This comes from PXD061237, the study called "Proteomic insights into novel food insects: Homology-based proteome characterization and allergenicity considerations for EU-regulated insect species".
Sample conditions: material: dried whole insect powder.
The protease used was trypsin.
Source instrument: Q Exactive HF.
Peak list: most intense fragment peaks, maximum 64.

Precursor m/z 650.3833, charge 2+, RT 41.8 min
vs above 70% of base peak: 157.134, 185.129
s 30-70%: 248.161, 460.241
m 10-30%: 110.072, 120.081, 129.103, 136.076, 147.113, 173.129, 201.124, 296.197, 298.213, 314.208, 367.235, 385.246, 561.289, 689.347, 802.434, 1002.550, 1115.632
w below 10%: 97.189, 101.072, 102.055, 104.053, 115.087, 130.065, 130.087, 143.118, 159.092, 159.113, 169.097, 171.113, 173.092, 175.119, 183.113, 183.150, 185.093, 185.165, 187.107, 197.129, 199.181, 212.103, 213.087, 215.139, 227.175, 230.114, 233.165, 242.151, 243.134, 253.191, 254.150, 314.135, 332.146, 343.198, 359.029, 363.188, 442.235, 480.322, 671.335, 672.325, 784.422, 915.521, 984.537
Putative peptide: AILSLLQTPN[Deamidated]TK [0.99]
Mods: deamidation on N10; Precursor error: +5.8 ppm; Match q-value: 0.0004
Assignments:
157.134	a2
185.129	b2
460.241	y4
248.161	y2
367.235	b4-H2O
201.124	internal-LS
129.103	y1-H2O
802.434	y7
1002.550	y9
561.289	y5
147.113	y1
296.197	internal-ILS-H2O
298.213	b3
385.246	b4
173.129	internal-LS-CO
689.347	y6
314.208	internal-ILS
1115.632	y10
363.188	y3
242.151	internal-LQ
130.087	y1-NH3
442.235	y4-H2O
101.072	Imm-Q
199.181	internal-IL-CO
314.135	internal-TPN[Deamidated]
915.521	y8
480.322	b5-H2O
672.325	y6-NH3
227.175	internal-IL
671.335	y6-H2O
213.087	internal-PN[Deamidated]
343.198	internal-LQT
230.114	internal-QT
212.103	internal-QT-H2O
185.093	internal-PN[Deamidated]-CO
183.113	internal-LS-H2O
784.422	y7-H2O
984.537	y9-H2O